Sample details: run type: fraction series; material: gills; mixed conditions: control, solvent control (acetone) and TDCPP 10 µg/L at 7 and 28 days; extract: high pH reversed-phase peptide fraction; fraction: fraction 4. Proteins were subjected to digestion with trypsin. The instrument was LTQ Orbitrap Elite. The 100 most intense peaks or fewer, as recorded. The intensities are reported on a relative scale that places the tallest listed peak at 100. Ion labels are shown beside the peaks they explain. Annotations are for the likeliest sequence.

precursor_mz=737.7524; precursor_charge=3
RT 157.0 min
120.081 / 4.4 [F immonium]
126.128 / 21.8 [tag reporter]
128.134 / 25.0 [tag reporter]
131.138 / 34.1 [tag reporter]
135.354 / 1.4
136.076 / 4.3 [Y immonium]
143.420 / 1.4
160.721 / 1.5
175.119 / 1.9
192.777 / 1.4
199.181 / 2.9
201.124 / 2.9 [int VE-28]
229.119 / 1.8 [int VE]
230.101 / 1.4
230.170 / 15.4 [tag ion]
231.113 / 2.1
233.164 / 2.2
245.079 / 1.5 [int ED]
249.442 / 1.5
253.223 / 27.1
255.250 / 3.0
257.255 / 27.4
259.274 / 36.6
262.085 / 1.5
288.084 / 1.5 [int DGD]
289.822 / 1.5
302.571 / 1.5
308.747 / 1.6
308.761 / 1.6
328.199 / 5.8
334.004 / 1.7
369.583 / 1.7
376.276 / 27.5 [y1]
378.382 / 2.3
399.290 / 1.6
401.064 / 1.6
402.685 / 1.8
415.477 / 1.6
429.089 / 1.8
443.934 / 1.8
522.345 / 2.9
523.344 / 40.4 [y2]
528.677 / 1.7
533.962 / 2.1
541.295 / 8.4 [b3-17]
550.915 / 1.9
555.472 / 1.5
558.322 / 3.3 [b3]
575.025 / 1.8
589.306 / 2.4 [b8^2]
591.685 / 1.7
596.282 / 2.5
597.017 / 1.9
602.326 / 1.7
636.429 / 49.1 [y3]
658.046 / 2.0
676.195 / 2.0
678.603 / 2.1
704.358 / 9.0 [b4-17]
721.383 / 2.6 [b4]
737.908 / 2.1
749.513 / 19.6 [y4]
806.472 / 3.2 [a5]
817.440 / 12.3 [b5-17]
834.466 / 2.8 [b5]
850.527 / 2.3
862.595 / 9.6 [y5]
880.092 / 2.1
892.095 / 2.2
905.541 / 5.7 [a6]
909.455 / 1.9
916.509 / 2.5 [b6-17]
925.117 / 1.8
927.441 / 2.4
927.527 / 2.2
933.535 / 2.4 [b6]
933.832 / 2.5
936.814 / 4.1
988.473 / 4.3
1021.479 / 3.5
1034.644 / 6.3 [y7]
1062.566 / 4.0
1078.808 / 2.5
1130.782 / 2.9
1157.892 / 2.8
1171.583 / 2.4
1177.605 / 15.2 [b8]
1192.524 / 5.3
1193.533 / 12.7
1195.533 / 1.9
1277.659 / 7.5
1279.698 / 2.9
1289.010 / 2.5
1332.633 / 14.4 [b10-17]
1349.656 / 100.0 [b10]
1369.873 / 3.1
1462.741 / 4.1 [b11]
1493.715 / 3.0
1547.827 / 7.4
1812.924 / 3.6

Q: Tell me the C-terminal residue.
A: Lysine (K)

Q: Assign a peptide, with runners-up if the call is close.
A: [TMT6plex]-GRDYIVEDGDIILFK[TMT6plex]
How sure: 99%

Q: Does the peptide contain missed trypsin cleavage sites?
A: 1, after R2.

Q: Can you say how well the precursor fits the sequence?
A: The error is 0.0 ppm relative to the theoretical m/z of 737.7524.